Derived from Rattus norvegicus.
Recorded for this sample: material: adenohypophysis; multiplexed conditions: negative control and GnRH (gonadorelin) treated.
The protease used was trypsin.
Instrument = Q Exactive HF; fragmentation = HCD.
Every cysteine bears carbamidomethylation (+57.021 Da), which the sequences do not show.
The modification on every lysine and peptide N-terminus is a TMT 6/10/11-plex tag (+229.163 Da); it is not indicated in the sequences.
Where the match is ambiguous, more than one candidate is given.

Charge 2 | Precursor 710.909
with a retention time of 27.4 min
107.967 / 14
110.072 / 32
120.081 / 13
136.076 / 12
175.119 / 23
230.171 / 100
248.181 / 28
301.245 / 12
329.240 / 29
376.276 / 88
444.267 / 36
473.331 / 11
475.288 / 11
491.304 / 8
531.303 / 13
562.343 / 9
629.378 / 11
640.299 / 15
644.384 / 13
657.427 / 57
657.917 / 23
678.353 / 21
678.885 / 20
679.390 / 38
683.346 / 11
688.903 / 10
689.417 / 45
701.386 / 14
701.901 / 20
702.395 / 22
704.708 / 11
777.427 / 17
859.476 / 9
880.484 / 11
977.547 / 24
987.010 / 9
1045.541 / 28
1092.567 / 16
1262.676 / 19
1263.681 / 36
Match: VN[+0.9840]SLSQADK
Confidence: 0.99
Not ruled out: none
Modified residues: deamidation on N2
Monoisotopic mass: 1419.7975 Da
Intensity explained: 47%
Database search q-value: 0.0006
Matched peaks:
y1 376.28
y2 491.30
y3 562.34
y5 777.43
y7 977.55
y8 1092.57
b1 329.24
b2 444.27
b3 531.30
b4 644.38
b6 859.48
b8 1045.54
a1 301.25
precursor-H2O(2+) 701.90
precursor-NH3(2+) 702.40
tag ion 230.17